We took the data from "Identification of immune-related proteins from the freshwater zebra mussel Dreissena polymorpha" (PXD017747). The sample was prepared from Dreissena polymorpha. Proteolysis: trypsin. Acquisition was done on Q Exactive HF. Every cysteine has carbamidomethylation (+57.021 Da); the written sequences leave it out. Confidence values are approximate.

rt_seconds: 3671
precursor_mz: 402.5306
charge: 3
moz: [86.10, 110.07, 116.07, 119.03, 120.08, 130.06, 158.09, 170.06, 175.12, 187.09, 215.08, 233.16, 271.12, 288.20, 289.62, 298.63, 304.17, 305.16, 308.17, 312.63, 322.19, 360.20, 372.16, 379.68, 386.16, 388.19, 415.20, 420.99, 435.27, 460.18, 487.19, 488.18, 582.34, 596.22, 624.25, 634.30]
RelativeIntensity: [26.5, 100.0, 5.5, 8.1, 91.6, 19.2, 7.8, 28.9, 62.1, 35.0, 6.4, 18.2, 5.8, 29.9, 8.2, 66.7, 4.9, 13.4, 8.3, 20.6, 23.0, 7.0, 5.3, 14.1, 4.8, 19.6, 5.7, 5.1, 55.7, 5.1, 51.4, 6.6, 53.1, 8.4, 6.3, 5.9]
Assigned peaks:
y1 175.12
y2 288.20
y3 435.27
y4 582.34
y5++ 360.20
b5 487.19
b6 624.25
b6++ 312.63
b7++ 386.16
y1-NH3 158.09
immonium L/I 86.10
immonium H 110.07
immonium F 120.08
Top hit: [Acetyl]-NDSAGHFFIR (moderate, 80%)